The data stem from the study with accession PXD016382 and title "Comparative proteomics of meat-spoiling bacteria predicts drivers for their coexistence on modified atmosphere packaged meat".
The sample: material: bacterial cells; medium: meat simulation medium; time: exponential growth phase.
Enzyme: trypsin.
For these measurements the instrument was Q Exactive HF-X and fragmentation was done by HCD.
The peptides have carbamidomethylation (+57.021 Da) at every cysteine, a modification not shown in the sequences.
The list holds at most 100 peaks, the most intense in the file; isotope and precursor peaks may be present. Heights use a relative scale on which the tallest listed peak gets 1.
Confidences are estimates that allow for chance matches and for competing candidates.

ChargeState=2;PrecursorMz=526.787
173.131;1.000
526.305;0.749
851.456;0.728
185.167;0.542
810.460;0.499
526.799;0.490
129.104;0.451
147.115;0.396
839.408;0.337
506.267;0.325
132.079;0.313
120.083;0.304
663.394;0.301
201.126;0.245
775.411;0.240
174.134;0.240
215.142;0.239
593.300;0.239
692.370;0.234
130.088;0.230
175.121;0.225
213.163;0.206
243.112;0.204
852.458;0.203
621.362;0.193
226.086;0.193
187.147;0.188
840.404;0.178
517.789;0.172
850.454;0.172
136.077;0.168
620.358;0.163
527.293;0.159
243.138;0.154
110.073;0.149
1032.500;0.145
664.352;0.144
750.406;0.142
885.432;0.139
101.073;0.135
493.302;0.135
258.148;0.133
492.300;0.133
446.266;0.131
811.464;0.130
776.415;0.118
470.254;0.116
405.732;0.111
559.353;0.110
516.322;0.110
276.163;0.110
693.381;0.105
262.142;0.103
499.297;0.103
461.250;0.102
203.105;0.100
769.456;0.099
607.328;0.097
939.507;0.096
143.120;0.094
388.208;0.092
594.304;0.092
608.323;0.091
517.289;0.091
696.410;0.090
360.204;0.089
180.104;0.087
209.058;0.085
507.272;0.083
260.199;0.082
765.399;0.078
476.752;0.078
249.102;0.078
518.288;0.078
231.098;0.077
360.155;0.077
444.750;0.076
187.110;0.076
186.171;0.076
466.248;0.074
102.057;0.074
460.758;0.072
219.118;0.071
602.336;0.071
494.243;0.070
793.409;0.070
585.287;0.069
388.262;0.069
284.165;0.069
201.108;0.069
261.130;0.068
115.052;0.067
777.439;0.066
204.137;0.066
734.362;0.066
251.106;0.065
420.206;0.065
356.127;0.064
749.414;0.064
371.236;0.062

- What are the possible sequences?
    NQFFQQLK 99%

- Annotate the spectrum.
  810.460 [y6]; 129.104 [y1-H2O]; 147.115 [y1]; 120.083 [imm F]; 663.394 [y5]; 130.088 [y1-NH3]; 243.112 [b2]; 226.086 [b2-NH3]; 517.789 [p-H2O++]; 101.073 [imm Q]; 811.464 [y6 M+1]; 405.732 [y6++]; 516.322 [y4]; 499.297 [y4-NH3]; 461.250 [y7-NH3++]; 260.199 [y2]; 518.288 [p-H2O++ M+1]; 388.262 [y3]; 371.236 [y3-NH3]